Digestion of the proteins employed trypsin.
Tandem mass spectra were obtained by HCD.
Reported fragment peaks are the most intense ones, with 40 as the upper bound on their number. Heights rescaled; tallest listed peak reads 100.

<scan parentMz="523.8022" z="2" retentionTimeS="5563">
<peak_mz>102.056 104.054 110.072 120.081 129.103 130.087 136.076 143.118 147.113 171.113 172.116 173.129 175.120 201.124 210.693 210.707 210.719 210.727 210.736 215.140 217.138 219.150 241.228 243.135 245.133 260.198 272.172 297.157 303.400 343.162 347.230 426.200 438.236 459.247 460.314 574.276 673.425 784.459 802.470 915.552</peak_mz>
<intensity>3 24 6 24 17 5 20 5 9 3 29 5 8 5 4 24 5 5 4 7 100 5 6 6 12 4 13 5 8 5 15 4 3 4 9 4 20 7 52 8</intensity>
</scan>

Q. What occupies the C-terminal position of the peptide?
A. It is lysine (K).

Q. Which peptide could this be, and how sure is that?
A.
* MIEGGVISLK, probability 99%

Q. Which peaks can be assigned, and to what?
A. 102.056 [immonium E]; 104.054 [immonium M]; 129.103 [y1-H2O]; 130.087 [y1-NH3]; 147.113 [y1]; 173.129 [internal-IS-CO]; 201.124 [internal-IS]; 215.140 [internal-IE-CO]; 217.138 [a2]; 243.135 [internal-IE]; 245.133 [b2]; 260.198 [y2]; 343.162 [internal-EGGV]; 347.230 [y3]; 460.314 [y4]; 673.425 [y7]; 784.459 [y8-H2O]; 802.470 [y8]; 915.552 [y9]